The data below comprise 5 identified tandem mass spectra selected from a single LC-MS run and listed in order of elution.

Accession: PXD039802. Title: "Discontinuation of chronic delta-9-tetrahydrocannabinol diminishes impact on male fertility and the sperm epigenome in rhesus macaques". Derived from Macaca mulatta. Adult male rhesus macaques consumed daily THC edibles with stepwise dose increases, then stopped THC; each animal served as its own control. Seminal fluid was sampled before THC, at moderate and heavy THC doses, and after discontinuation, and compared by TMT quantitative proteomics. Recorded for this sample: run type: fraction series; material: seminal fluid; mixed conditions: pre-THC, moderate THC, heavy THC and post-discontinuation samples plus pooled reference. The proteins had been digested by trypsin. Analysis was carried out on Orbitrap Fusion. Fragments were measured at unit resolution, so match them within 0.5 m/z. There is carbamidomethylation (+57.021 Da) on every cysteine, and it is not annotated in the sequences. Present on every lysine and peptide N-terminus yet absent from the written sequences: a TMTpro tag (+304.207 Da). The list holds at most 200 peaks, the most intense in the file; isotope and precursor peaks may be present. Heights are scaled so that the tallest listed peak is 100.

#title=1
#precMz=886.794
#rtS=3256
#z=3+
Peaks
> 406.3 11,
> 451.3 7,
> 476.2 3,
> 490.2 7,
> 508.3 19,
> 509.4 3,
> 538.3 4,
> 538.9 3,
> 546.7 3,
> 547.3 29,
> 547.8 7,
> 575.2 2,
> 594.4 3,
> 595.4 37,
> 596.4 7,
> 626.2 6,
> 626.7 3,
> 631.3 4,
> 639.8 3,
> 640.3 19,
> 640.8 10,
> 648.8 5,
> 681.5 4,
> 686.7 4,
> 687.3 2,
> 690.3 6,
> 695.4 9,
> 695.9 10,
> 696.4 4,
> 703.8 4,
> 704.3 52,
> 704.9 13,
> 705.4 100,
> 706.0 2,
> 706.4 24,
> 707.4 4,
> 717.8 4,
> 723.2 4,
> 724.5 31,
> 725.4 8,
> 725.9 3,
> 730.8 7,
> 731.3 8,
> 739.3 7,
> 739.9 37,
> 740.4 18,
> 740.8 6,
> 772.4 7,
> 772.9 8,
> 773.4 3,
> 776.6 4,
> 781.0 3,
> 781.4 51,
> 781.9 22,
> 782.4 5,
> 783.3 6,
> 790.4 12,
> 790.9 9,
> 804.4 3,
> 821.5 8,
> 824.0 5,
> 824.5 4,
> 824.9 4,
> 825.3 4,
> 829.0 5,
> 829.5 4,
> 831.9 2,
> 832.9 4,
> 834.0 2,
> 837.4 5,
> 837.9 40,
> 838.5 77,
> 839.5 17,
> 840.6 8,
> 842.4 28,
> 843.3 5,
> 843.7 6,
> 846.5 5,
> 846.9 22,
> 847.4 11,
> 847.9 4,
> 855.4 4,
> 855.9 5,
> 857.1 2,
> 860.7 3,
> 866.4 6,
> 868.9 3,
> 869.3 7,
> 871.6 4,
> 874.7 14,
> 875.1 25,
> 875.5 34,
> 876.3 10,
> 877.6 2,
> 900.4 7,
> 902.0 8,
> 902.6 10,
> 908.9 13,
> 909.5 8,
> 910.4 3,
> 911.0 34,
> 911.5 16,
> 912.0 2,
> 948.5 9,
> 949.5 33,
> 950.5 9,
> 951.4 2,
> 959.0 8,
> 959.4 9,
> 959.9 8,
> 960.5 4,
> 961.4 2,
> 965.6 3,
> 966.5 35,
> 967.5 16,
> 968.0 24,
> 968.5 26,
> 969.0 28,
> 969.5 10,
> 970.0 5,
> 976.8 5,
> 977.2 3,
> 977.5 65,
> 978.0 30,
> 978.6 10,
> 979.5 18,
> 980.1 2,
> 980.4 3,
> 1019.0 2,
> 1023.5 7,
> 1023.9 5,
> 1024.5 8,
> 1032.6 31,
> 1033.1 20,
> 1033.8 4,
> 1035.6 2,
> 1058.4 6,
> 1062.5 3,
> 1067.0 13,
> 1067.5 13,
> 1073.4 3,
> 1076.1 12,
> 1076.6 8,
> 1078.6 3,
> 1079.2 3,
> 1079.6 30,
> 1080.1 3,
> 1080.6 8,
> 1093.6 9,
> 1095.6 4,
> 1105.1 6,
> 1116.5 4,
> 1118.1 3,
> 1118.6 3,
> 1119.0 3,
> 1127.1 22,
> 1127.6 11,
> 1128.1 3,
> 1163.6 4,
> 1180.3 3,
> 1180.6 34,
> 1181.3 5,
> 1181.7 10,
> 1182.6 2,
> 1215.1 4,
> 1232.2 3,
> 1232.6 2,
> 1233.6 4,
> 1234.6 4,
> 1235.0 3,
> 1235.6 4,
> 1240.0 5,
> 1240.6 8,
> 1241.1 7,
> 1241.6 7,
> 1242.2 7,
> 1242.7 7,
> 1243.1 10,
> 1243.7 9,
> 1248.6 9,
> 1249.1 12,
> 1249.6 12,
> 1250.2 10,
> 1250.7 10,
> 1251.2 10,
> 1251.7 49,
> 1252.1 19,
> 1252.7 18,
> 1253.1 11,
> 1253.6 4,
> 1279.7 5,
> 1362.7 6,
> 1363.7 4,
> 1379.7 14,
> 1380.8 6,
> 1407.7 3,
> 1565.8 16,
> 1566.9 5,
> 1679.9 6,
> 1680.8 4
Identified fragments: y1 +K (451.3); y2 +G (508.3); y3 +S (595.4); y4 +E (724.5); y5 +N (838.5); y6 +Q (966.5); y7 +L (1079.6); y8 +T (1180.6); y9 +A (1251.7); y10 +Q (1379.7); y11 +W (1565.8); y12 +N (1679.9); y13++ +H (908.9); y14++ +H (977.5); y17++ +PSD (1127.1); b1 +T (406.3); b4 +PSD (705.4); b5 +H (842.4); b6 +H (979.5); b7 +N (1093.6); b7++ (547.3); b8 +W (1279.7); b8++ (640.3); b9 +Q (1407.7); b9++ (704.3); b10++ +A (739.9); b11++ +T (790.4); b12++ +L (846.9); b13++ +Q (911.0); b14++ +N (968.0); b15++ +E (1032.6); b16++ +S (1076.1); y6-H2O (948.5); y6-NH3 (949.5); b9-H2O++ (695.4); b11-H2O++ (781.4); b12-H2O++ (837.9); b16-H2O++ (1067.0); y2 isotope (509.4); y3 isotope (596.4); y4 isotope (725.4); y5 isotope (839.5); b5 isotope (843.3); y6-NH3 isotope (950.5); y6 isotope (967.5); y10 isotope (1380.8); y11 isotope (1566.9); y12 isotope (1680.8)
Best match: TPSDHHNWQATLQNESGK
Posterior probability: 0.99
Lower-ranked matches: n/a
Mods: only the fixed ones | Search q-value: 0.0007 | Neutral mass: 2657.360 Da | Order not fixed by the main ion series: P2-D4

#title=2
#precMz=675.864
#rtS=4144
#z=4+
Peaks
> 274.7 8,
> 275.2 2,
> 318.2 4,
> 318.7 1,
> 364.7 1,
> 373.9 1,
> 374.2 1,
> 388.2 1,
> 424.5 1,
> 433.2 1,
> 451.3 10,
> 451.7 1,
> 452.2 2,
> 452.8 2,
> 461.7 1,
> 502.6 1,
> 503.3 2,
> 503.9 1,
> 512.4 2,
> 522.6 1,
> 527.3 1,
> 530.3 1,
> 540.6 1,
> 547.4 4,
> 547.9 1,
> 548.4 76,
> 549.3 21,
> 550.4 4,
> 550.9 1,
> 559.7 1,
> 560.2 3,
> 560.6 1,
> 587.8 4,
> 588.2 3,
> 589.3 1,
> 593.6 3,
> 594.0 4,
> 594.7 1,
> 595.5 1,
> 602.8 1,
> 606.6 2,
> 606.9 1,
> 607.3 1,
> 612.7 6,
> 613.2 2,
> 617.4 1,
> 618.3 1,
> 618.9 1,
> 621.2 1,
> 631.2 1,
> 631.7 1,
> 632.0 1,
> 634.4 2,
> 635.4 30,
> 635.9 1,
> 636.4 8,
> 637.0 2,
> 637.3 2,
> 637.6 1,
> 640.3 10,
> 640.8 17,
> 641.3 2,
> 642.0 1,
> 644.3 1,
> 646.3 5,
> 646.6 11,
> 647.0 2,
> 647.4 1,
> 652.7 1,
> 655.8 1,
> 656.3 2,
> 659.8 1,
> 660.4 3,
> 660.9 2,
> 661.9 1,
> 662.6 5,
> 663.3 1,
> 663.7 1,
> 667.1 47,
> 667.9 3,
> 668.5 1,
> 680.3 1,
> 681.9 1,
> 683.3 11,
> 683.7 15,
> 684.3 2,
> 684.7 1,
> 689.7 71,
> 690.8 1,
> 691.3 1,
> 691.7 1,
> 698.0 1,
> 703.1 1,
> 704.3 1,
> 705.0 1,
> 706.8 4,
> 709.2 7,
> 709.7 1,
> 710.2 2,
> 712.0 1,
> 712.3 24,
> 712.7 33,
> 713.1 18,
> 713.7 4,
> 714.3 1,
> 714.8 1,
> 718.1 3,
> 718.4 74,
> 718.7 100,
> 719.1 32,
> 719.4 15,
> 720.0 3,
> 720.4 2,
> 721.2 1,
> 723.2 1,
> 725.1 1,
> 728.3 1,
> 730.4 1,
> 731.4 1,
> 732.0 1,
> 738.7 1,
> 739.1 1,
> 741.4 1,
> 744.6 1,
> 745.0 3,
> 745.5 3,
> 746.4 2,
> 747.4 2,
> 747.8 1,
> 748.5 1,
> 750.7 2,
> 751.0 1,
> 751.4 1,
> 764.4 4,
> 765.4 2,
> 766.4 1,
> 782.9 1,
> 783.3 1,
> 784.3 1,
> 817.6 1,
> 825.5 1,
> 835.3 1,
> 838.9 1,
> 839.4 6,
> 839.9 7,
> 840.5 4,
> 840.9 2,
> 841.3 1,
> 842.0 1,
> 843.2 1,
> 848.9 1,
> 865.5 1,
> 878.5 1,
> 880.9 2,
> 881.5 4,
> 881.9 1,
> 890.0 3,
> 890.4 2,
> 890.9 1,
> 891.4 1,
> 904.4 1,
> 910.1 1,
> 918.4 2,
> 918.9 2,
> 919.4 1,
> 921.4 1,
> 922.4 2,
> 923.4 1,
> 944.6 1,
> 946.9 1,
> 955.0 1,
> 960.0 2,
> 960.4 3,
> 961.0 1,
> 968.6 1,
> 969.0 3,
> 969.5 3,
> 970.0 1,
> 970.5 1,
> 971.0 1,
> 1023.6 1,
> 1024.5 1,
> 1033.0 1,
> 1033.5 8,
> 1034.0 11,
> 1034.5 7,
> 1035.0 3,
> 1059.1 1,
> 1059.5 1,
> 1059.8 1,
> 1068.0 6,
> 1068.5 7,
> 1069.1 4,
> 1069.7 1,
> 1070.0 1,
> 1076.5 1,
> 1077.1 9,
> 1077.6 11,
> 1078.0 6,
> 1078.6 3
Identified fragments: y1 +K (451.3); y2 +P (548.4); y2++ (274.7); y3 +S (635.4); y4 +E (764.4); b12++ (839.4); b13++ +T (890.0); b15+++ +GT (646.6); b16++ +E (1033.5); b17++ +S (1077.1); b17+++ (718.7); b9++ or b16+++ (689.7); y2 isotope (549.3); y4 isotope (765.4)
Best match: WAVSEVQHHDAITGTESPK
Posterior probability: 0.99
Lower-ranked matches: n/a
Mods: only the fixed ones | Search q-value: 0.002 | Neutral mass: 2699.427 Da | Order not fixed by the main ion series: W1-I12, G14-T15

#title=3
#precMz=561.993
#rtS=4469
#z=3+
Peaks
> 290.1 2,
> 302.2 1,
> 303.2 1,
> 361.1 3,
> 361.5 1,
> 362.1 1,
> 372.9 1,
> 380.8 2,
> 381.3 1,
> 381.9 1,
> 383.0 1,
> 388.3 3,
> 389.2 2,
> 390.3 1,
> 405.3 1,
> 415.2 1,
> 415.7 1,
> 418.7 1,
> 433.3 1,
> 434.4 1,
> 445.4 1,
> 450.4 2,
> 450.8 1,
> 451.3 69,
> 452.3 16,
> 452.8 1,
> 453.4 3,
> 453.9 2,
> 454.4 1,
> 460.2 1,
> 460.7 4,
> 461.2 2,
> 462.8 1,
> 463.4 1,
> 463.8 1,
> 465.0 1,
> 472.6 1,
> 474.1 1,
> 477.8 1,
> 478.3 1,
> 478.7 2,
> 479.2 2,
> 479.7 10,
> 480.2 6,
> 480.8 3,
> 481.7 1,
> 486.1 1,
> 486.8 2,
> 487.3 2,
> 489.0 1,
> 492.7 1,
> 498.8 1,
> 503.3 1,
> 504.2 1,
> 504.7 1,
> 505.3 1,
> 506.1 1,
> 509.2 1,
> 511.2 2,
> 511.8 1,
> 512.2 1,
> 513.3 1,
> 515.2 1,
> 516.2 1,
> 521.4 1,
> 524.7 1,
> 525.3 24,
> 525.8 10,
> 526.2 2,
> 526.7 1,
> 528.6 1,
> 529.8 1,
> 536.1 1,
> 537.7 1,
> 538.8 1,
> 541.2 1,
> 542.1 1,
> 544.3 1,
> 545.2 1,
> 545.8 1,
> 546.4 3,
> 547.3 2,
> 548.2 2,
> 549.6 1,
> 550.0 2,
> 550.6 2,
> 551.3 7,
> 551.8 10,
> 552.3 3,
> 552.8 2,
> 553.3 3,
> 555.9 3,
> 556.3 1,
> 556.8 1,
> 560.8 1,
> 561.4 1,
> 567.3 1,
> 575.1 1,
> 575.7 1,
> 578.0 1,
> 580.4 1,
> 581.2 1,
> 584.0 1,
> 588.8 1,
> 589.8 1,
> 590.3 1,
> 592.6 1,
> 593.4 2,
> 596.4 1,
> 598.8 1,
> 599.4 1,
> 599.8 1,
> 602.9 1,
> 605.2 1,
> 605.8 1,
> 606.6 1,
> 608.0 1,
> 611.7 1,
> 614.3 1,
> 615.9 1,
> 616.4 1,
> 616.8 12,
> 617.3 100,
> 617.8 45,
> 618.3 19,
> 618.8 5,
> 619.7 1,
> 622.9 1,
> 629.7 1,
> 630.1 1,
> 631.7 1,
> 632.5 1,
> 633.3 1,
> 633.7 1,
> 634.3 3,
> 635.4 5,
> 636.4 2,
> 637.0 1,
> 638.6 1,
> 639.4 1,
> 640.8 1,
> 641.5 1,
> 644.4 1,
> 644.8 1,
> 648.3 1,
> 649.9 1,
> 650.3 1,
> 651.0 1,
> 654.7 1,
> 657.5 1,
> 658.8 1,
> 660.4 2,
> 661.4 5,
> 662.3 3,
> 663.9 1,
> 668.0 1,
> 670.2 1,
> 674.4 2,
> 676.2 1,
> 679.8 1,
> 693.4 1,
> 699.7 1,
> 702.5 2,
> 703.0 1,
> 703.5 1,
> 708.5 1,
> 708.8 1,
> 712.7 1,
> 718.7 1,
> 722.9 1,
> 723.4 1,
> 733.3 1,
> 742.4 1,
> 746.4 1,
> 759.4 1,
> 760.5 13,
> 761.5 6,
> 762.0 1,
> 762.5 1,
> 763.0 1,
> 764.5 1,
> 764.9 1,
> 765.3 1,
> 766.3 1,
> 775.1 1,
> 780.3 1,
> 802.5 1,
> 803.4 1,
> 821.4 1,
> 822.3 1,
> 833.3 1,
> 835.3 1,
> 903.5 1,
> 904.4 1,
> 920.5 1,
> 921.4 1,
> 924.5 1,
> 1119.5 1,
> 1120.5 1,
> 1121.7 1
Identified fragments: y1 +K (451.3); y3 +AL (635.4); b4 (661.4); b5 +V (760.5); b6++ +C (460.7); b7++ +E (525.3); b9++ +AL (617.3); y2-H2O (546.4); b8-H2O++ (551.8); y1 isotope (452.3); y3 isotope (636.4); b5 isotope (761.5)
Best match: AGEVVCEALK
Posterior probability: 0.99
Lower-ranked matches: n/a
Mods: only the fixed ones | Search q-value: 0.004 | Neutral mass: 1682.957 Da | Order not fixed by the main ion series: A1-V4, A8-L9

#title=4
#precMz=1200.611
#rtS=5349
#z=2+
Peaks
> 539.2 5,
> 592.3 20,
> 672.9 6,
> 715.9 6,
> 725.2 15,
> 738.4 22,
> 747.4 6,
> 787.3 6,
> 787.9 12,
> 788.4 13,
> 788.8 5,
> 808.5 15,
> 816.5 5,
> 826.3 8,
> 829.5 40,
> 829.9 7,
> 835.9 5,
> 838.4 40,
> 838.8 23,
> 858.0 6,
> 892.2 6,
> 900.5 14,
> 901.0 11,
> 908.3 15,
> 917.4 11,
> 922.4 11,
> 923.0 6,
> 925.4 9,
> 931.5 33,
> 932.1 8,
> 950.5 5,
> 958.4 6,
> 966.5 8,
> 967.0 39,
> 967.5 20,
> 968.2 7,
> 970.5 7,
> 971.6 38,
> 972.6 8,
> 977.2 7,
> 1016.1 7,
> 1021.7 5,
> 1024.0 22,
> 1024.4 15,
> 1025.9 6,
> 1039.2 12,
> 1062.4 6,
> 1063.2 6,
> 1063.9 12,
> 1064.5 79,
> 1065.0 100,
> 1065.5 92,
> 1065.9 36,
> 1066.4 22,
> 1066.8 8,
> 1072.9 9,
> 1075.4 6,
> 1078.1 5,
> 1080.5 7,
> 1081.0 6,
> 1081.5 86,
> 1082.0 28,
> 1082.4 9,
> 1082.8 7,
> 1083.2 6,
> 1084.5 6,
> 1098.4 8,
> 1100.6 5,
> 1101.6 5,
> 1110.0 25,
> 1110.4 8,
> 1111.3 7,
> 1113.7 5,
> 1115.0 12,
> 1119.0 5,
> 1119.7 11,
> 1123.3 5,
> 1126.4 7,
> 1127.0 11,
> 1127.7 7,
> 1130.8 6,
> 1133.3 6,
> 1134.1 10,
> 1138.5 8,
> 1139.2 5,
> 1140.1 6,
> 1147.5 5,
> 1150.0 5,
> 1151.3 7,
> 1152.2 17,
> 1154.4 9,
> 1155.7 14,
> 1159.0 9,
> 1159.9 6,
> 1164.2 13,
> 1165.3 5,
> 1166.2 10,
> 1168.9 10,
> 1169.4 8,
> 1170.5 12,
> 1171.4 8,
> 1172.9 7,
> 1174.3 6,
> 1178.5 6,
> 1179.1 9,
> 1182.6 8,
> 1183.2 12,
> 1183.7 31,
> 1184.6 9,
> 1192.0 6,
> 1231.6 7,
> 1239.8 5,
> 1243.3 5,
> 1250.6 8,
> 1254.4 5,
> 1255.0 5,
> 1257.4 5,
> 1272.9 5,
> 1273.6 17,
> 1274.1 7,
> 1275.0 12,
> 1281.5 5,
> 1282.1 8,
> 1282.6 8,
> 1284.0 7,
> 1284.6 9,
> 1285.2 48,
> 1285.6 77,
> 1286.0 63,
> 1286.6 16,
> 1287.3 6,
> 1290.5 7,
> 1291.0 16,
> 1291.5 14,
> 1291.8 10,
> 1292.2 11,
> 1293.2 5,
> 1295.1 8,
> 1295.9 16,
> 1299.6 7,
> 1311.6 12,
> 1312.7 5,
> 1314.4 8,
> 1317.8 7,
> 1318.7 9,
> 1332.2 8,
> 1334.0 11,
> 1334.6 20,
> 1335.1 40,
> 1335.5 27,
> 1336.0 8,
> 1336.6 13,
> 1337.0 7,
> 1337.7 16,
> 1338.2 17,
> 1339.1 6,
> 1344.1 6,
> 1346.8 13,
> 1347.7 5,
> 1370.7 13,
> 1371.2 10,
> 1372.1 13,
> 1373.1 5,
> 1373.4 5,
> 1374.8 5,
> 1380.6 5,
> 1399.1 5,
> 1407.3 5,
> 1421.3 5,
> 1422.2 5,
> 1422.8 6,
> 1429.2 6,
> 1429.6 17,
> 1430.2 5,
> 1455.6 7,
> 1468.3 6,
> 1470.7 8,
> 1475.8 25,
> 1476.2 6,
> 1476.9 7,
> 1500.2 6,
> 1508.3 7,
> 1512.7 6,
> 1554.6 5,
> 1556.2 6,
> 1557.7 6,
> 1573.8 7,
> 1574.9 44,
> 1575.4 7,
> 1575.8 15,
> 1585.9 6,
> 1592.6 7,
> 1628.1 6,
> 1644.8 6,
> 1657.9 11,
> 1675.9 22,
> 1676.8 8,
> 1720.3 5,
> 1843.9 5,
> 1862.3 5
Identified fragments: y5 (539.2); y6 +W (725.2); y7 +T (826.3); y8 +V (925.4); y12 (1429.6); y13 +Y (1592.6); b2 +AK (808.5); b3 +Y (971.6); b5 +PD (1183.7); b6 +Y (1346.8); b7 +E (1475.8); b8 +V (1574.9); b9 +T (1675.9); b9++ (838.4); b10++ +W (931.5); b11++ +A (967.0); b13++ +ND (1081.5); y8-NH3 (908.3); b9-H2O (1657.9); b10-H2O (1843.9); a5 (1155.7); b3 isotope (972.6); b5 isotope (1184.6); b6 isotope (1347.7); b9 isotope (1676.8)
Best match: AKYPDYEVTWANDGY
Posterior probability: 0.99
Lower-ranked matches: n/a
Mods: only the fixed ones | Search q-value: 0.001 | Neutral mass: 2399.207 Da | Order not fixed by the main ion series: A1-K2, P4-D5, N12-D13, G14-Y15

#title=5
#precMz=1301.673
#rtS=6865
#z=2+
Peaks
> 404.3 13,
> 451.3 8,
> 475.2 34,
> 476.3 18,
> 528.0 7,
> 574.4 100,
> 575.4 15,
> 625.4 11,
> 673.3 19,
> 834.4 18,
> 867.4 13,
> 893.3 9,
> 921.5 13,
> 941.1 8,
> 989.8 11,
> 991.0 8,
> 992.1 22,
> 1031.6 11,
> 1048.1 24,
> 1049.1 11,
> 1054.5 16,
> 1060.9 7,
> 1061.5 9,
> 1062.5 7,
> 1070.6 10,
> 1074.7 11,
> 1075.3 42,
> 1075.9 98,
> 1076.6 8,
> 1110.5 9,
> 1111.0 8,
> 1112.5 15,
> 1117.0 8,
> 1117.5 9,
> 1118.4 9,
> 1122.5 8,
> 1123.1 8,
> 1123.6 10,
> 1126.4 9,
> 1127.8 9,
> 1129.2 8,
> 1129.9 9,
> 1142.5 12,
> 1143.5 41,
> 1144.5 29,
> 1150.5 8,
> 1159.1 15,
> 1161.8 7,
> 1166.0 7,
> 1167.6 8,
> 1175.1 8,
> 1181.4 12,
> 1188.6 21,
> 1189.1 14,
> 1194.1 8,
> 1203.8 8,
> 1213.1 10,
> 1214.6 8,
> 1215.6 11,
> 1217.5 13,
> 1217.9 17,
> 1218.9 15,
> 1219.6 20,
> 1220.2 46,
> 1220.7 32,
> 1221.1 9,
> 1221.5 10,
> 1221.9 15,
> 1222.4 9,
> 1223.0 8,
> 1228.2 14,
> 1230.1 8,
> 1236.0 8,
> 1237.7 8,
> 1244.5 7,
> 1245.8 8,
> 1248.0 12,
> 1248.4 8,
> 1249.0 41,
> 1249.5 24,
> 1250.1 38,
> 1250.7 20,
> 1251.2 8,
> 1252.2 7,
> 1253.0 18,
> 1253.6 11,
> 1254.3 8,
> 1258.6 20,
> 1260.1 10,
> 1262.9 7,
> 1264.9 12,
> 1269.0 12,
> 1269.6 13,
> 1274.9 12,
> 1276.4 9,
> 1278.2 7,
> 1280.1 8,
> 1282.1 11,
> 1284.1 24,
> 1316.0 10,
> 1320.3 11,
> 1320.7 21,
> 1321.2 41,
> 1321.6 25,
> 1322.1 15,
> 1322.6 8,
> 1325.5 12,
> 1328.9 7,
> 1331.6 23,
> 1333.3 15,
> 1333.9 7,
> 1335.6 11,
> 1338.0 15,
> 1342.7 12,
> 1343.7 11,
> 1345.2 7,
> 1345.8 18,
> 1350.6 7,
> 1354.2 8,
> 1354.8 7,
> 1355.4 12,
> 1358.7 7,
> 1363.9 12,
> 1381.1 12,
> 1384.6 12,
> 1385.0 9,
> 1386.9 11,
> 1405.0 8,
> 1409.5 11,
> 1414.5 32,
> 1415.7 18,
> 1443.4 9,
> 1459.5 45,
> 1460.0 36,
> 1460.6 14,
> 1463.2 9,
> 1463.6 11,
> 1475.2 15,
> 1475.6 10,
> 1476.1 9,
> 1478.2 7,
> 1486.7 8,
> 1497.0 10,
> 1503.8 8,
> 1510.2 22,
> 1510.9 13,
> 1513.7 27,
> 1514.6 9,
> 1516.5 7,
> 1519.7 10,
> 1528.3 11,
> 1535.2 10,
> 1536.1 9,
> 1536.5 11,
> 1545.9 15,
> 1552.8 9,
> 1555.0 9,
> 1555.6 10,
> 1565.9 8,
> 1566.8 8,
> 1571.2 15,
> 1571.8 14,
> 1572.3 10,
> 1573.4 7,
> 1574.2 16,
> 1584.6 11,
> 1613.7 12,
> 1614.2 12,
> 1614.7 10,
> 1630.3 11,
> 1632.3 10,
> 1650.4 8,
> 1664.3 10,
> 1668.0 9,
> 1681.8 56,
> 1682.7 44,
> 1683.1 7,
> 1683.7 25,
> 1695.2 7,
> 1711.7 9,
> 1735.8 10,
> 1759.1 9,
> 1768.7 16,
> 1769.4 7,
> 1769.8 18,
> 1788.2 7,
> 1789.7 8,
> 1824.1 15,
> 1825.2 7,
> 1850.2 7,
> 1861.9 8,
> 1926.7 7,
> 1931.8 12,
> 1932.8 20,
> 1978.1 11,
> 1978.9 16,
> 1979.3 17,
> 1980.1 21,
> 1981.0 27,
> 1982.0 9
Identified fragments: y5 (625.4); y7 +LE (867.4); y9 +FE (1143.5); y10 +D (1258.6); y12 +GV (1414.5); y13 +V (1513.7); y14 +A (1584.6); y15 +P (1681.8); y17 +YS (1931.8); b1 +V (404.3); b2 +A (475.2); b3 +V (574.4); b5 +PY (834.4); b6 +S (921.5); b9 +PAV (1188.6); b10 +G (1245.8); b14 (1735.8); b16 +LE (1978.1); y9-NH3 (1126.4); b3 isotope (575.4); y9 isotope (1144.5); y13 isotope (1514.6); y15 isotope (1682.7); b16 isotope (1978.9)
Best match: VAVPYSPAVGVDFELESFSER
Posterior probability: 0.99
Lower-ranked matches: n/a
Mods: only the fixed ones | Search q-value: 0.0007 | Neutral mass: 2601.331 Da | Order not fixed by the main ion series: F13-E14, L15-E16, S17-R21